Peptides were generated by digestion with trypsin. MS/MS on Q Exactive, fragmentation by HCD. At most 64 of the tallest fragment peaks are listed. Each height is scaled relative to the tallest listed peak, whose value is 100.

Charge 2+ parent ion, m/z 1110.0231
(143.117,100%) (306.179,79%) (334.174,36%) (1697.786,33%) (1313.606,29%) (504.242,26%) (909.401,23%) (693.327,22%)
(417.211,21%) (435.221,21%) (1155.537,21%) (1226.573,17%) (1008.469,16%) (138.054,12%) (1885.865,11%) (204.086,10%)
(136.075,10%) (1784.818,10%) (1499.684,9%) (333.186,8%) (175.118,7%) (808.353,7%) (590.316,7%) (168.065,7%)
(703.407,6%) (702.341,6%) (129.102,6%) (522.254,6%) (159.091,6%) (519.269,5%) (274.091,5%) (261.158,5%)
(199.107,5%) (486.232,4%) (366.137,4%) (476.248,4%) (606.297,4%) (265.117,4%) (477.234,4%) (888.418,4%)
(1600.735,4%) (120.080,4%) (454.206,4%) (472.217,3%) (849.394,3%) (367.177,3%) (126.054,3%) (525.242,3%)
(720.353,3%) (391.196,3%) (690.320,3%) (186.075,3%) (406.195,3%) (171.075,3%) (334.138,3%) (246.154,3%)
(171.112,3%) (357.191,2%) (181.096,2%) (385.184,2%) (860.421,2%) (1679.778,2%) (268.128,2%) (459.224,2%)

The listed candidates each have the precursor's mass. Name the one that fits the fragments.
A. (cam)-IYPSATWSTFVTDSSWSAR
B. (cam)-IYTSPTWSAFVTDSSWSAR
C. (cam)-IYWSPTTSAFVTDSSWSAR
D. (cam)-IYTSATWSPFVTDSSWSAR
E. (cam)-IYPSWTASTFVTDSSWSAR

The answer is B, (cam)-IYTSPTWSAFVTDSSWSAR. b and y ions that find a matching peak: 13 for A, 23 for B, 15 for C, 18 for D and 13 for E.

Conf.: fairly confident, 85%
Peak identities:
ion	m/z
y1	175.12
y2	246.15
y3	333.19
y4	519.27
y5	606.30
y6	693.33
y7	808.35
y8	909.40
y9	1008.47
y10	1155.54
y11	1226.57
y12	1313.61
y13	1499.68
y14	1600.74
y15	1697.79
y15++	849.39
y16	1784.82
y17	1885.87
b1	171.11
b2	334.17
b3	435.22
b4	522.25
b6	720.35
y15-H2O	1679.78
b3-H2O	417.21
b4-H2O	504.24
b6-H2O	702.34
b7-H2O	888.42
a1	143.12
a2	306.18
internal PT-H2O	181.10
internal PT	199.11
internal YT	265.12
internal PTW-H2O	367.18
internal PTW	385.18
internal SPTW	472.22
internal PTWSAF	690.32
imm. F	120.08
imm. Y	136.08
imm. W	159.09